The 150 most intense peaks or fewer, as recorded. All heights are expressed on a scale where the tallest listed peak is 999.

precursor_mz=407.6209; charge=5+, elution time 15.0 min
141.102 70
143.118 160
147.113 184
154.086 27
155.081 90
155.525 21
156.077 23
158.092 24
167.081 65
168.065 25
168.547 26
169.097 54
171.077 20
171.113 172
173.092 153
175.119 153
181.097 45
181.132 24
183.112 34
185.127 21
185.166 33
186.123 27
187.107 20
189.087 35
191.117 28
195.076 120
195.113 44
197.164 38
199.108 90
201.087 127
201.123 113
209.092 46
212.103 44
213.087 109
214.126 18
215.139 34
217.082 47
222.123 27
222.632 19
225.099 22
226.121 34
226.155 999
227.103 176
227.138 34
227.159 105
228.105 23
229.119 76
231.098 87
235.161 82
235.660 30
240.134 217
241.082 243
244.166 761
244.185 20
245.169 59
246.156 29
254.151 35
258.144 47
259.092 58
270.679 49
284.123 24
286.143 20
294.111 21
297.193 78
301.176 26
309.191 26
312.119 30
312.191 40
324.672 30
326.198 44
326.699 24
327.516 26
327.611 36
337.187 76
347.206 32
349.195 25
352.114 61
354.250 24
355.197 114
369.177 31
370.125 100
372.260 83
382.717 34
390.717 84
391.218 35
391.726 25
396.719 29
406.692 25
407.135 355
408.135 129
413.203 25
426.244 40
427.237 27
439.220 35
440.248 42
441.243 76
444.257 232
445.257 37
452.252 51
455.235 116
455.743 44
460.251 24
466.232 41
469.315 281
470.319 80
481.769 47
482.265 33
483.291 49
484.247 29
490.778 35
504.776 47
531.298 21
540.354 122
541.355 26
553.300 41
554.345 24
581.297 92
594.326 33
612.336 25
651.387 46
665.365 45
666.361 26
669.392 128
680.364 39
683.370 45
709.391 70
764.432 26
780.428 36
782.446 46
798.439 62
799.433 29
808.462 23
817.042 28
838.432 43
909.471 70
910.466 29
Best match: VAEKPKEPEVEEEAPKPK (high, 99%)
Modified residues: none
Calculated mass: 2033.0681 Da
Share of listed intensity explained: 47%
Cleavages seen: 11 of 17
Observed mass: 2033.068 Da
Residues whose order the peaks leave open: V1-A2, E3-E7, V10-E11
Peak identities: y1 +K (147.113); y2 +P (244.166); y3 +K (372.260); y4 +P (469.315); y4++ (235.161); y5 +A (540.354); y5++ (270.679); y6 +E (669.392); y7 +E (798.439); b2 +VA (171.113); b7 (782.446); b7++ (391.726); b8++ +P (440.248); b9++ +E (504.776); y2-H2O (226.155); y2-NH3 (227.138); y3-H2O (354.250); y6-H2O (651.387); y6-H2O++ (326.198); y7-H2O (780.428); y7-H2O++ (390.717); y8-H2O (909.471); y8-H2O++ (455.235); b5-H2O++ (254.151); b7-H2O (764.432); b7-H2O++ (382.717); a2 (143.118); int APK (297.193); int EKP-H2O (337.187); int EKP (355.197); int PKEP (452.252); int EKPK (483.291); int PKEPE (581.297); int PKEPEV (680.364); y2-H2O iso1 (227.159); y4++ iso1 (235.660); y2 iso1 (245.169); y6-H2O++ iso1 (326.699); y7-H2O++ iso1 (391.218); y4 iso1 (470.319); y5 iso1 (541.355); y8-H2O iso1 (910.466)

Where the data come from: Proteolysis: trypsin. Fragmentation = HCD.